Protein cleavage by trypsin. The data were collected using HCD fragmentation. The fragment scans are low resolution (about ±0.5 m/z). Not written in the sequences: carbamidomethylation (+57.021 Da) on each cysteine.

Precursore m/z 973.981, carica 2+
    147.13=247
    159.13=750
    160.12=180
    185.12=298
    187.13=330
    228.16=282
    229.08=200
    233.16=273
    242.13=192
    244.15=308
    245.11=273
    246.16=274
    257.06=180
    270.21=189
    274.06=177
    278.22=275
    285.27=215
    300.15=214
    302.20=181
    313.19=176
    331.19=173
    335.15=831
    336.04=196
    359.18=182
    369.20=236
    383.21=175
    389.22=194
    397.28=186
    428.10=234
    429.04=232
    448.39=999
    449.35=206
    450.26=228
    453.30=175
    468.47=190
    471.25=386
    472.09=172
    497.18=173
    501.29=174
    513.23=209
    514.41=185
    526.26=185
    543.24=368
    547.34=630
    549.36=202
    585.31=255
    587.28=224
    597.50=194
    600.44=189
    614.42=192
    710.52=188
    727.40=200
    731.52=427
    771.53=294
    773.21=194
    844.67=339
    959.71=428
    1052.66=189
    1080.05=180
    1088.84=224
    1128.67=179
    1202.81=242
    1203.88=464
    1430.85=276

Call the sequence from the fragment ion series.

Since the precursor at m/z 973.981 has charge 2+, its neutral mass is 1945.947 Da.

y ions read from the C-terminal end; the starting point is water plus a proton (19.018):
y1 147.13: +128.11 = K/Q
y2 278.22: +131.09 = M
y3 335.15: +56.93 = G
y4 448.39: +113.24 = L/I
y5 547.34: +98.95 = V
y7 731.52: +184.18 = possibly A + L/I, or P + S (order not shown)
y8 844.67: +113.15 = L/I
y9 959.71: +115.04 = D
y10 1088.84: +129.13 = E
y11 1202.81: +113.97 = N
y13 1430.85: +228.04 = possibly D + L/I, or E + V, or M + P, or N + N (order not shown)
Whole peptide (MH+) minus the last y ion: 516.10 = a gap, left open

b ions: N-terminus first, starting mass one proton (1.007):
b 187.13: +186.12 = possibly W, or A + D, or E + G, or S + V (order not shown)
b 244.15: +57.02 = G
b 331.19: +87.04 = S

The complement of y 1430.85 lies 185.92 from b 331.19: W

Sequence with mass gaps: <186.12>GSW<228.04>NEDL<184.18>VLGM(K/Q). I and L are not distinguished.

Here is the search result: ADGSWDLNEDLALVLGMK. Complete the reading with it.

186.12 = AD (calculated 186.064)
228.04 = DL (calculated 228.111)
184.18 = AL (calculated 184.121)
Whole peptide: calculated 1945.946 Da, measured 1945.947.

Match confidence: confident, 99%
Matched peaks: 147.13: y_1, 187.13: b_2, 244.15: b_3, 278.22: y_2, 313.19: b_4-H2O, 331.19: b_4, 335.15: y_3, 448.39: y_4, 449.35: y_4 isotope, 547.34: y_5, 614.42: b_6-H2O, 727.40: b_7-H2O, 731.52: y_7, 844.67: y_8, 959.71: y_9, 1088.84: y_10, 1202.81: y_11, 1430.85: y_13